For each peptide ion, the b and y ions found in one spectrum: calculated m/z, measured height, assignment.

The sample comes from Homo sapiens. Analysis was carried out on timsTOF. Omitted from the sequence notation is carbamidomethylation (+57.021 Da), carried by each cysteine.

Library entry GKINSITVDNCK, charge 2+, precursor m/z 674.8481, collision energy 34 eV
299.2078 92 b(3)
307.1435 51 y(2)
413.2507 44 b(4)
421.1864 27 y(3)
500.2827 58 b(5)
536.2133 29 y(4)
613.3668 100 b(6)
635.2817 77 y(5)
714.4145 19 b(7)
736.3294 78 y(6)
813.4828 61 b(8)
849.4135 27 y(7)
928.5098 34 b(9)
936.4455 37 y(8)
1042.5527 16 b(10)
1050.4884 45 y(9)
1163.5725 51 y(10)

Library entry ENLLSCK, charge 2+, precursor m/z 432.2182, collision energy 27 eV
244.0928 74 b(2)
307.1435 34 y(2)
394.1755 44 y(3)
507.2596 100 y(4)
620.3436 72 y(5)
734.3865 73 y(6)

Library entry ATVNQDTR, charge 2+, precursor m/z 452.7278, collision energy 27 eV
276.1666 52 y(2)
391.1936 52 y(3)
519.2521 21 y(4)
633.2951 69 y(5)
732.3635 100 y(6)
833.4112 19 y(7)